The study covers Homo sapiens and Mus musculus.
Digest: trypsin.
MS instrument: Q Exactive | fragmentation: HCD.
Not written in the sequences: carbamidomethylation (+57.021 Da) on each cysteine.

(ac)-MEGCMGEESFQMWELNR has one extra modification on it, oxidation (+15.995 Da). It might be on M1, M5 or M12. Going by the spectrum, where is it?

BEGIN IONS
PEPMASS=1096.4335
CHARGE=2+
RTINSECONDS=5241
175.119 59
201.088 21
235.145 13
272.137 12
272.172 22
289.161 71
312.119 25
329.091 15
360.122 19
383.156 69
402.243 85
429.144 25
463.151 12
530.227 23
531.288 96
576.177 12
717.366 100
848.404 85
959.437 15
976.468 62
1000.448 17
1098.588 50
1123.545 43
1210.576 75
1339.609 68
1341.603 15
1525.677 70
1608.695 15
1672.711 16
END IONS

The signal assigned to b3 at 360.122 and y13 at 1672.711 is compatible with M5 and not with M1. The signal assigned to y6 at 848.404, y9 at 1210.576 and y12 at 1525.677 is compatible with M5 and not with M12. The modification is placed on M5, which gives (ac)-MEGCM(ox)GEESFQMWELNR.

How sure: 99%
Fragment ions: 175.119 (y1), 289.161 (y2), 402.243 (y3), 531.288 (y4), 717.366 (y5), 848.404 (y6), 976.468 (y7), 1123.545 (y8), 1210.576 (y9), 1339.609 (y10), 1525.677 (y12), 1672.711 (y13), 360.122 (b3), 272.137 (y2-NH3), 959.437 (y7-NH3), 463.151 (int M(ox)GEE)